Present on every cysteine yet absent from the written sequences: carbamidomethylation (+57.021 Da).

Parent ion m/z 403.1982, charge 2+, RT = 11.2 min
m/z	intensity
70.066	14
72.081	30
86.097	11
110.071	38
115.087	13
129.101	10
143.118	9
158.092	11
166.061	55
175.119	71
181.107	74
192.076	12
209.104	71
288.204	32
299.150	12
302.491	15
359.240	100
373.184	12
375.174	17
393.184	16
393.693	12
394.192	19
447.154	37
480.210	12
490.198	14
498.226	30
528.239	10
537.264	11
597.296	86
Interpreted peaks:
y1	175.119
y2	288.204
y3	359.240
y4	498.226
y5	597.296
y5++	299.150
b2	209.104
b4	447.154
y1-NH3	158.092
y4-H2O	480.210
a2	181.107
precursor-H2O++	394.192
imm. V	72.081
imm. L/I	86.097
imm. H	110.071
Likeliest peptide: AHVDALR + an aluminium ion in place of three protons (+23.958 Da) (site open) - 90%
Species: Homo sapiens
Measured neutral mass: 804.382 Da

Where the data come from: The sample was sourced from Homo sapiens. Sample details: material: depleted plasma; treatment: adalimumab; clinical group: axial spondyloarthritis, responder. The digest was prepared with trypsin. Mass spectrometer used: Q Exactive HF.